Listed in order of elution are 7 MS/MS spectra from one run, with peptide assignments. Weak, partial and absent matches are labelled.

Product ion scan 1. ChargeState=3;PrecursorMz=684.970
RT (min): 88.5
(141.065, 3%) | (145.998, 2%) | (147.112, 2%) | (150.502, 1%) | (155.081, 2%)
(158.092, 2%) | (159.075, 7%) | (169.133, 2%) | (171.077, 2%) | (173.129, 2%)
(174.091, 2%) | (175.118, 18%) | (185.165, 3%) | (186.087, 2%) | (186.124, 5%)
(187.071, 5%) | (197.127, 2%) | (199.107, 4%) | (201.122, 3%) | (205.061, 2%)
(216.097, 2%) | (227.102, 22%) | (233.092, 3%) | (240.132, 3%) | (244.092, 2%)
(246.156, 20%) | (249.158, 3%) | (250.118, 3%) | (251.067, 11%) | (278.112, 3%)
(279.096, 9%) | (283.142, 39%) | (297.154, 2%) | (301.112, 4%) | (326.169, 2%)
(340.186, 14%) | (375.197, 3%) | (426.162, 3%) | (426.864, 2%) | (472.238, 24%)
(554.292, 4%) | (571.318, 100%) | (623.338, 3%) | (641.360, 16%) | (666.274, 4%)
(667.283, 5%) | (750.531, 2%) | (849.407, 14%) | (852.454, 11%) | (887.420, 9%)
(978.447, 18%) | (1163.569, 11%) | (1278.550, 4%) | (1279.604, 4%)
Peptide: FYDANYDGKEYDPVEAR selected as M+1 (0.90)
Explained intensity: 62%
Order not fixed by the main ion series: F1-D3, A4-D7, G8-K9, Y11-D12, P13-V14
Interpreted peaks:
- y1, 175.118
- y2, 246.156
- y3, 375.197
- y5, 571.318
- y7, 849.407
- y8, 978.447
- y10, 1163.569
- b3, 426.162
- y1-NH3, 158.092
- y5-NH3, 554.292
- a2, 283.142
- internal DA-CO, 159.075
- internal PV-CO, 169.133
- internal AN, 186.087
- internal GK, 186.124
- internal DA, 187.071
- internal PV, 197.127
- internal NY-CO, 250.118
- internal NY, 278.112
- internal YD, 279.096
- internal DAN, 301.112
- internal PVE, 326.169

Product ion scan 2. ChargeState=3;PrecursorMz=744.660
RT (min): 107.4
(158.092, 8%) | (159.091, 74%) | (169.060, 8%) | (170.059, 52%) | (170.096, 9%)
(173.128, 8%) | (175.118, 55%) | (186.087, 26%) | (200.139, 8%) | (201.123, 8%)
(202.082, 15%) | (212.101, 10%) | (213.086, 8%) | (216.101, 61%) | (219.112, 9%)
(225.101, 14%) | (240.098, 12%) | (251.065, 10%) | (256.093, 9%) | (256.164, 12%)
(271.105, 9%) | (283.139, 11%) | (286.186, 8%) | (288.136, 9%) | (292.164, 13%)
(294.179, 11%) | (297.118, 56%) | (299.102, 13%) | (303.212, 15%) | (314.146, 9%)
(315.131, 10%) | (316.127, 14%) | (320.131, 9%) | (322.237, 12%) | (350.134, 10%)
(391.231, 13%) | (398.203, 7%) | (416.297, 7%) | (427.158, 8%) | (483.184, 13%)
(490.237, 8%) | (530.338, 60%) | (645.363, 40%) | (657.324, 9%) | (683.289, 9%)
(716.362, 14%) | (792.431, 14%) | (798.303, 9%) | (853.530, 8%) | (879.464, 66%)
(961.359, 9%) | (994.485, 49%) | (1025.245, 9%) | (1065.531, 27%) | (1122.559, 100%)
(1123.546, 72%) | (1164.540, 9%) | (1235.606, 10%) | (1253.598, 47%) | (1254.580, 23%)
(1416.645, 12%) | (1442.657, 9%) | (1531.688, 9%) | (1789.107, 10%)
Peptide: WEQGQADYMGADSFDNIKR selected as M+1 (0.50); else WEQGQ[Deamidated]ADYMGADSFDNIKR (0.20); else WEQ[Deamidated]GQADYMGADSFDNIKR (0.20)
Interpreted peaks for the first candidate:
- y1, 175.118
- y2, 303.212
- y3, 416.297
- y4, 530.338
- y5, 645.363
- y6, 792.431
- y7, 879.464
- y8, 994.485
- y9, 1065.531
- y10, 1122.559
- y11, 1253.598
- y12, 1416.645
- y13, 1531.688
- b2, 316.127
- y1-NH3, 158.092
- y2-NH3, 286.186
- y3-NH3++, 200.139
- b3-NH3, 427.158
- b7-NH3, 798.303
- b8-NH3, 961.359
- a2, 288.136
- internal QG, 186.087
- internal EQG-H2O, 297.118
- internal QGQ, 314.146
- internal EQG, 315.131
- internal ADY, 350.134
- W immonium, 159.091

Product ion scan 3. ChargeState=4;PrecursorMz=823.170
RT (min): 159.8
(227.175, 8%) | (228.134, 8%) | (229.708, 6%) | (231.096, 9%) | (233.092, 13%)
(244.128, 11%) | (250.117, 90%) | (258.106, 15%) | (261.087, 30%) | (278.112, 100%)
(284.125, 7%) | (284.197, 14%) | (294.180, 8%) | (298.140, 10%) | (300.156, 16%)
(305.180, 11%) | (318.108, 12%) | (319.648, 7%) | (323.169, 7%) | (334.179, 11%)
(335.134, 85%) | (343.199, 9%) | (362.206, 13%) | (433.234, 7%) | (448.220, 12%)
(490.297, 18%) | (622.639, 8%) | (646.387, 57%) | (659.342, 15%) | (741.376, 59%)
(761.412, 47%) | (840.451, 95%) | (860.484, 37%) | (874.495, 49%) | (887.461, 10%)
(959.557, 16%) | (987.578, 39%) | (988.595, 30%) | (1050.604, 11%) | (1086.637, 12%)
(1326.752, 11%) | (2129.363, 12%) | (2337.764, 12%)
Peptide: NYGILADATEQ[Deamidated]VGQHKDAYQVILDGVKGGTK (0.30); else NYGILADATEQVGQHKDAYQ[Deamidated]VILDGVKGGTK (0.25); else NYGILADATEQVGQ[Deamidated]HKDAYQVILDGVKGGTK (0.25); else NYGILADATEQVGQHKDAYQVILDGVKGGTK selected as M+1 (0.10)
Interpreted peaks for the first candidate:
- y3, 305.180
- y4, 362.206
- y5, 490.297
- y7, 646.387
- y8, 761.412
- y9, 874.495
- y10, 987.578
- b2, 278.112
- b3, 335.134
- b4, 448.220
- b2-NH3, 261.087
- b3-NH3, 318.108
- a2, 250.117
- internal IL, 227.175
- internal QV, 228.134
- internal TE, 231.096
- internal KD, 244.128
- internal ADA, 258.106
- internal GIL, 284.197
- internal LAD, 300.156

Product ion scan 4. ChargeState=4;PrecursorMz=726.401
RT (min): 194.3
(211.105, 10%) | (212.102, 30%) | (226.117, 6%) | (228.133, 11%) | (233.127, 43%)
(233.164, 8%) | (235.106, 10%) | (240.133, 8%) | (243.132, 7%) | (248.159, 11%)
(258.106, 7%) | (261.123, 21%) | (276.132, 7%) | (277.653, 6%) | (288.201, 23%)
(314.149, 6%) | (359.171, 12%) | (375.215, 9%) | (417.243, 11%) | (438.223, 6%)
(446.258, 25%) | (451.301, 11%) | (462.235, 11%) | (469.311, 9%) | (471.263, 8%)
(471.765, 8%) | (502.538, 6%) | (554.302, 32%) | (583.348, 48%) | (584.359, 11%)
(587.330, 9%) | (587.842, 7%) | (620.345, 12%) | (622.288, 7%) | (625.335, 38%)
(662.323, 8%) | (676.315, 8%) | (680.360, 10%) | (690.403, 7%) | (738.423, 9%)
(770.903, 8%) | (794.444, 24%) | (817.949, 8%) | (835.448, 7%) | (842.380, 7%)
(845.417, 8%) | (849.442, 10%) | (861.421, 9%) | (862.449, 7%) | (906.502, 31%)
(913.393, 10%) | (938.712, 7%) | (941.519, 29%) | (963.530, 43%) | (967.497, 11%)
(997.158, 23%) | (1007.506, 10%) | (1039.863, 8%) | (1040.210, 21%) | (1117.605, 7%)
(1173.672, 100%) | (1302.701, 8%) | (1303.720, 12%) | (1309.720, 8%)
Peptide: GGLKLNPNFLVDFGKEPLGPALAHELR (0.99)
Explained intensity: 56%
Order not fixed by the main ion series: G1-L3, K4-L5, P7-N8, L10-D12, F13-K15, P17-L18, P20-A21, L26-R27
Interpreted peaks:
- y2, 288.201
- y3, 417.243
- y4, 554.302
- y4++, 277.653
- y5, 625.335
- y6, 738.423
- y8, 906.502
- y9, 963.530
- y11, 1173.672
- y11++, 587.330
- y12, 1302.701
- y15++, 817.949
- b3, 228.133
- b5, 469.311
- b6, 583.348
- b8, 794.444
- b9, 941.519
- b9++, 471.263
- b5-H2O, 451.301
- internal NP, 212.102
- internal GPA, 226.117
- internal EL, 243.132
- internal PNF, 359.171
- internal FGKE, 462.235
- b9++ 13C, 471.765

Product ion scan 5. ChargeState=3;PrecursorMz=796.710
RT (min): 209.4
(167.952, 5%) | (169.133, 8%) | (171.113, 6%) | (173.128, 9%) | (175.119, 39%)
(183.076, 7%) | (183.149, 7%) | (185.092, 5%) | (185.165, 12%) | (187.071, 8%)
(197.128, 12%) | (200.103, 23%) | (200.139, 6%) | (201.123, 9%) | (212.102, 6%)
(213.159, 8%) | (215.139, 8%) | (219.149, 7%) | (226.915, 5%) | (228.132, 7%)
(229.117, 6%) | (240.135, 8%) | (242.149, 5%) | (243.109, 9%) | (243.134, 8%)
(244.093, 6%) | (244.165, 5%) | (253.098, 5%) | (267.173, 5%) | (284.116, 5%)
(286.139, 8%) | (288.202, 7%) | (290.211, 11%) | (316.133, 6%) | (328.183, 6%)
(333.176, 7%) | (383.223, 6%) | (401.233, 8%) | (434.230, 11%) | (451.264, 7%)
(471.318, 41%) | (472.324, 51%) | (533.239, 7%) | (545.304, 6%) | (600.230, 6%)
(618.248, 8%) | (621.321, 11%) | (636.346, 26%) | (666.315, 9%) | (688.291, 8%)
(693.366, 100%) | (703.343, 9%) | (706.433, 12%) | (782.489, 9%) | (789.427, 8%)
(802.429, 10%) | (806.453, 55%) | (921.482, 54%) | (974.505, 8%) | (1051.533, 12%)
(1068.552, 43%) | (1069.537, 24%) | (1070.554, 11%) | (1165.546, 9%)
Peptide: AQSSQDAVSSMNLFDLGGQYLR selected as M+1 (0.55); else AQSSQDAVSSMN[Deamidated]LFDLGGQYLR (0.30)
Interpreted peaks for the first candidate:
- y1, 175.119
- y2, 288.202
- y3, 451.264
- y5, 636.346
- y6, 693.366
- y7, 806.453
- y8, 921.482
- y9, 1068.552
- b2, 200.103
- b7, 688.291
- y7-NH3, 789.427
- y9-NH3, 1051.533
- b2-NH3, 183.076
- b6-NH3, 600.230
- internal AV, 171.113
- internal DA, 187.071
- internal NL-CO, 200.139
- internal DL-CO, 201.123
- internal NL, 228.132
- internal DL, 229.117
- internal GGQ, 243.109
- internal QD, 244.093
- internal DAV, 286.139

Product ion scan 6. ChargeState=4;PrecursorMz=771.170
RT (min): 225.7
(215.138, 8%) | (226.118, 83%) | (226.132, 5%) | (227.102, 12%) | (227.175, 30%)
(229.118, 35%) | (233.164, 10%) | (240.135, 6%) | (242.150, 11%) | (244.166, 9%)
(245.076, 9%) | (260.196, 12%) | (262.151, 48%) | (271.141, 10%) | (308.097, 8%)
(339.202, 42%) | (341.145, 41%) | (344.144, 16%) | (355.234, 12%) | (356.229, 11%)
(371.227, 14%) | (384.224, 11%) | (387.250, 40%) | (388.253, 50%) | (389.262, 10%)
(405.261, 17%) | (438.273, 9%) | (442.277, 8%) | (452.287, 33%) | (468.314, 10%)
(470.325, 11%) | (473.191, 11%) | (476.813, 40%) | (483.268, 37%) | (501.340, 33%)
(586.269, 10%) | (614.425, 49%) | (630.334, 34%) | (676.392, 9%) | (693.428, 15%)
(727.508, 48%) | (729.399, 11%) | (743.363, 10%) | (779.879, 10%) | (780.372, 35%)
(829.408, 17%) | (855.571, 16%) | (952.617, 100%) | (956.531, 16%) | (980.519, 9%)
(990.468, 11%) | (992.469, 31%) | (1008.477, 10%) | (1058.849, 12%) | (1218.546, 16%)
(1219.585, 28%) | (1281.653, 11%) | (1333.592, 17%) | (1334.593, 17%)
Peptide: DLDELSRYPEDKITPENLPQILLQLK selected as M+1 (0.90)
Explained intensity: 66%
Order not fixed by the main ion series: D1-L2, S6-R7, P9-E10, K12-N17, L25-K26
Interpreted peaks:
- y2, 260.196
- y3, 388.253
- y4, 501.340
- y5, 614.425
- y6, 727.508
- y7, 855.571
- y8, 952.617
- y8++, 476.813
- b2, 229.118
- b3, 344.144
- b4, 473.191
- b5, 586.269
- b7, 829.408
- b8, 992.469
- b10, 1218.546
- b11, 1333.592
- b17++, 1008.477
- y3-NH3, 371.227
- b22-H2O++, 1281.653
- internal IT, 215.138
- internal PQ, 226.118
- internal PE, 227.102
- internal IL, 227.175
- internal QI, 242.150
- internal DE, 245.076
- internal LPQ, 339.202
- internal PEN, 341.145
- internal QIL, 355.234
- internal LPQI, 452.287
- internal PQILLQ, 693.428
- b11 13C, 1334.593

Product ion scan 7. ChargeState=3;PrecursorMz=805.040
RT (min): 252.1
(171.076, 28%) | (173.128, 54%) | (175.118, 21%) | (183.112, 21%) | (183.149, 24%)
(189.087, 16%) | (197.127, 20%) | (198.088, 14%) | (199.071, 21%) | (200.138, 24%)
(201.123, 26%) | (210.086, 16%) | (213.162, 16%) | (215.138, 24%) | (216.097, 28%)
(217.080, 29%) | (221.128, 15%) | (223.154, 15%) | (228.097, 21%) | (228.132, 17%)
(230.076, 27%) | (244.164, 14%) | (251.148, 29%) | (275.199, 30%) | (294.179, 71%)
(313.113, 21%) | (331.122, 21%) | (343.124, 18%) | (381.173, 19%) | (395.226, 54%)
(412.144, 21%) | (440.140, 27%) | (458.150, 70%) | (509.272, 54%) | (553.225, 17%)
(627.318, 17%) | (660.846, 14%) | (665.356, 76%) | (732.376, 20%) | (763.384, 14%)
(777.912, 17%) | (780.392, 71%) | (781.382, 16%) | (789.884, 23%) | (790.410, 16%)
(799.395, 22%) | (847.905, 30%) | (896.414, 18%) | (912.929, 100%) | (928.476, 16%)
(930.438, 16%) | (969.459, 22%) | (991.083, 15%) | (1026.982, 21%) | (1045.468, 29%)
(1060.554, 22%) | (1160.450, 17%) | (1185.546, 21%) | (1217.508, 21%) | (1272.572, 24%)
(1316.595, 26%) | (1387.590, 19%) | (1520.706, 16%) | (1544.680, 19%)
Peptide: GSTDNLMDDIERAVDDGVNTFK selected as M+1 (0.85); else GSTDN[Deamidated]LMDDIERAVDDGVNTFK (0.05)
Deamidation and a 13C precursor both add about 1 Da.
Explained intensity: 39%
Order not fixed by the main ion series: G1-N5, M7-D8, I10-D15, G17-V18, F21-K22
Interpreted peaks for the first candidate:
- y2, 294.179
- y3, 395.226
- y4, 509.272
- y6, 665.356
- y7, 780.392
- y13++, 732.376
- y14++, 789.884
- y16++, 912.929
- y17++, 969.459
- y14-NH3++, 781.382
- b3-H2O, 228.097
- b4-H2O, 343.124
- b5-NH3, 458.150
- internal TDN-H2O, 313.113
- internal TDN, 331.122

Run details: The sample was taken from Homo sapiens. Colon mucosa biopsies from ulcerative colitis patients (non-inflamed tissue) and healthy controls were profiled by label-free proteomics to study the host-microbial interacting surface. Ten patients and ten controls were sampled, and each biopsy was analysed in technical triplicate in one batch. The sample: material: colon mucosa biopsy (sigmoid); clinical group: ulcerative colitis (non-inflamed tissue); method: nanoLC C18, Q Exactive Plus, positive DDA, label-free. Proteins were digested with trypsin. The experiment used HCD for fragmentation.